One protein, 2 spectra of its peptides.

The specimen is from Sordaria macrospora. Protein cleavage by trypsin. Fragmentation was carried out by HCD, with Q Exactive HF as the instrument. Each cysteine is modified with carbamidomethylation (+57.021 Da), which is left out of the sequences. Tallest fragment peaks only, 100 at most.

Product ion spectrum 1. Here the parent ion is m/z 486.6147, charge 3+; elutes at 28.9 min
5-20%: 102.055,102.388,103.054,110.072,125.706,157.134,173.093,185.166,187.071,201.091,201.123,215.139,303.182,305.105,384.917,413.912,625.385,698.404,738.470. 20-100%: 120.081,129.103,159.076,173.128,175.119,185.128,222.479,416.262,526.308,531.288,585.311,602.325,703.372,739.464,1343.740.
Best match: IAIKESITADIQR - near certain, 99%
Interpreted peaks:
- y1, 175.119
- y5, 602.325
- y6, 703.372
- y4, 531.288
- y3, 416.262
- b2, 185.128
- a2, 157.134
- y2, 303.182
- immonium E, 102.055

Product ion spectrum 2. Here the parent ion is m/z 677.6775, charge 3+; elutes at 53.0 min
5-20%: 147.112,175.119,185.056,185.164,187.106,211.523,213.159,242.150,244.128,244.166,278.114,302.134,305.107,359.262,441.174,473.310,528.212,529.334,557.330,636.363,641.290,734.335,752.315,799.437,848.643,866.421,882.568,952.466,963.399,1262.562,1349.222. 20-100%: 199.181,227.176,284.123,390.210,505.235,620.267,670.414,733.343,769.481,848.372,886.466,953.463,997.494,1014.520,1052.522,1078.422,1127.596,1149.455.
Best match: KDTVLIVLADDDLDDGSAR - near certain, 99%
Interpreted peaks:
- y6, 620.267
- b6, 670.414
- y4, 390.210
- b7, 769.481
- y10, 1078.422
- y7, 733.343
- y5, 505.235
- y11, 1149.455
- y8, 848.372
- y1, 175.119
- b5, 557.330
- y9, 963.399
- b2, 244.128
- a5, 529.334
- b8, 882.568
- y12, 1262.562
Further peaks fit a co-eluting peptide: LLIQSYYNIVK (2+), giving y1 147.112, b2 227.176, y3 359.262, y4 473.310, y6 799.437, y7 886.466, y8 1014.520

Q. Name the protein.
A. CDC48 protein (SMACR_00109, A0A8S8ZNS3).

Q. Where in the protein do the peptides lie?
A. KDTVLIVLADDDLDDGSAR (85-103), IAIKESITADIQR (718-730).

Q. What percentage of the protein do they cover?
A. The peptides cover 32 of the 824 residues, i.e. 4%.